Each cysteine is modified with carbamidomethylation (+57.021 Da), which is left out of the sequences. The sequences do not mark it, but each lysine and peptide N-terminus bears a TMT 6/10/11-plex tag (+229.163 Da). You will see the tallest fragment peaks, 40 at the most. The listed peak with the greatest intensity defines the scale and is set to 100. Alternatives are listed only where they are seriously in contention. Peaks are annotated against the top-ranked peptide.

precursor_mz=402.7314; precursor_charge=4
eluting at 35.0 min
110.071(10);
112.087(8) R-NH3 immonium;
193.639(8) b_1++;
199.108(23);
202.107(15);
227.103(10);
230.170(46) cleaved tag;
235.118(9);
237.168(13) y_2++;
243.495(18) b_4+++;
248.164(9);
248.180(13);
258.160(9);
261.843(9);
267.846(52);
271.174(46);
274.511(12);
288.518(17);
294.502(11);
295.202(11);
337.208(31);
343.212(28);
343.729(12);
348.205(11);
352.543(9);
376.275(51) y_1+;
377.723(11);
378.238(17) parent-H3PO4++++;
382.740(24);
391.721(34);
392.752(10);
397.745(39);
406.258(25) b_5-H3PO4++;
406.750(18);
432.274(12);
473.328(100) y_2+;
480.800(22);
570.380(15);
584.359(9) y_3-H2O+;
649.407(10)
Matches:
#1 RVSRT[Phospho]PEPK (likely, 80%)
#2 RVS[Phospho]RTPEPK (unlikely, 20%)
Protein's organism: Homo sapiens

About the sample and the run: Taxon: Homo sapiens. The protease used was trypsin. Tandem mass spectra were obtained on Q Exactive.